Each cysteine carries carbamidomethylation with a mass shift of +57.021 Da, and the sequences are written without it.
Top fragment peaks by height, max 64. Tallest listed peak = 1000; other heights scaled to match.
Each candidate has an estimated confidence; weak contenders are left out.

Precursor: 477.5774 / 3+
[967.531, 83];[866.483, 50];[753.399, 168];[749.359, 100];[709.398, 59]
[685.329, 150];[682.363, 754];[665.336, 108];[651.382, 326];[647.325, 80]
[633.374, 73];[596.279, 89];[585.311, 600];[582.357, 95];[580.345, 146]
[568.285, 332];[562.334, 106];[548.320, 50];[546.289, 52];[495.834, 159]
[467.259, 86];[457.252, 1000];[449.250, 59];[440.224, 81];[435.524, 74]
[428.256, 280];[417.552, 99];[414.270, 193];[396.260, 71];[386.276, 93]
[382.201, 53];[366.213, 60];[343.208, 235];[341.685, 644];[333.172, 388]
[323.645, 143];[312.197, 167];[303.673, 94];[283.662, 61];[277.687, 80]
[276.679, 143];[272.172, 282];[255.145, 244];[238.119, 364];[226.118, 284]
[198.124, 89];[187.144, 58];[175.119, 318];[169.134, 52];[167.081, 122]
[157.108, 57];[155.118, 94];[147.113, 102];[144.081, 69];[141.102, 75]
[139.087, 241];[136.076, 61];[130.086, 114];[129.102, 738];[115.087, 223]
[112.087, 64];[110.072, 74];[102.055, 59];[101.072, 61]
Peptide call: S[+79.9663]PAKTIAPQNAPR
How sure: 99%
PTMs: phosphorylation on S1
Calculated monoisotopic mass: 1429.7079 Da
Cleavages seen: 10 of 12
Neutral mass: 1429.710 Da
What each peak is:
Q immonium 101.07
R-NH3 immonium 112.09
y1-H2O 157.11
b2-H3PO4 167.08
y1 175.12
int PQ-CO 198.12
int PQ 226.12
b3-H3PO4 238.12
y2-NH3 255.15
y2 272.17
y6-NH3 2+ 333.17
y6 2+ 341.69
y3 343.21
b4-H3PO4 366.21
int AKTI 414.27
y4-NH3 440.22
y4 457.25
b5-H3PO4 467.26
y10 2+ 548.32
y5-NH3 568.29
b6-H3PO4 580.35
int PAKTIA 582.36
y5 585.31
b7-H3PO4 651.38
y6-NH3 665.34
y6 682.36
b7 749.36
y7 753.40
y8 866.48
y9 967.53

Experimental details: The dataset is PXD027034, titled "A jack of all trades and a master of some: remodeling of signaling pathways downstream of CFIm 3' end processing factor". The origin of the sample is Homo sapiens. Experimental condition: material: cultured cells (cell line). MS instrument: Q Exactive HF.